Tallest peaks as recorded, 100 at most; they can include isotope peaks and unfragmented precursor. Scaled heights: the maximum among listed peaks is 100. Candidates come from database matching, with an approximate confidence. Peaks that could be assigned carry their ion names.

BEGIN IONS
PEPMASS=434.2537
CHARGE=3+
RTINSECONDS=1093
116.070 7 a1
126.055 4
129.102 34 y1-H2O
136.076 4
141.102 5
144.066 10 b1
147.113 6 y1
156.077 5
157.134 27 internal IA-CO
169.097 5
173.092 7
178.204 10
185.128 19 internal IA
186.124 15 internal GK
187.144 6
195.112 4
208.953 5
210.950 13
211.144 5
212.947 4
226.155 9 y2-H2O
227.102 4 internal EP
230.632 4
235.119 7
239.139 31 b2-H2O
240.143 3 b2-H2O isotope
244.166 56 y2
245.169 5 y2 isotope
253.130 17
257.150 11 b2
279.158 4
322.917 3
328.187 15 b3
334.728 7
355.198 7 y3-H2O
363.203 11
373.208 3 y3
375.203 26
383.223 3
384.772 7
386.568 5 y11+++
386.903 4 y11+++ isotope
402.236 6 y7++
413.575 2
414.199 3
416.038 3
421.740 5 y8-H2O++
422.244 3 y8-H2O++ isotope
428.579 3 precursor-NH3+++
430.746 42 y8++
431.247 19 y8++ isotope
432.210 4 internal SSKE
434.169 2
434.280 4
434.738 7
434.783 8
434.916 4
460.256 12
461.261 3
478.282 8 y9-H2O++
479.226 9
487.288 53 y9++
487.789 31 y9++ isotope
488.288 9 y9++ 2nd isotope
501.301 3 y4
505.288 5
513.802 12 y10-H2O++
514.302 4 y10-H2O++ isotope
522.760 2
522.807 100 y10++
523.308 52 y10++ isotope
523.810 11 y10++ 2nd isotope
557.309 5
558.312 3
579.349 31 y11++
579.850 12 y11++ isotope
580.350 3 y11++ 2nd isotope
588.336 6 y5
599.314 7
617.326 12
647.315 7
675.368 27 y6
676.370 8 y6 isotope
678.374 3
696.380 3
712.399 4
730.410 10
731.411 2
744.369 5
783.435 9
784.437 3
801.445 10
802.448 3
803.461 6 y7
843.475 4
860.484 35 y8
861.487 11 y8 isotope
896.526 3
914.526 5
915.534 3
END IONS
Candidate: [Acetyl]-TIAIGKSSKEPK
Estimated probability: 99%
Modified residues: acetylation on the N-terminus | Calculated mass: 1299.7398 Da | Intensity explained: 70% | Bonds covered: 11 of 11 | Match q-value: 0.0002 | Protein: Photosystem II D2 protein (psbD, Q6YXN8) | Observed mass: 1299.739 Da | Residues whose order the peaks leave open: none

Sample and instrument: Sample from Physcomitrium patens. Sample details: material: gametophore; extract: endogenous peptides. These are peptides measured without any protease digest. Spectra from Q Exactive HF, fragmentation method HCD.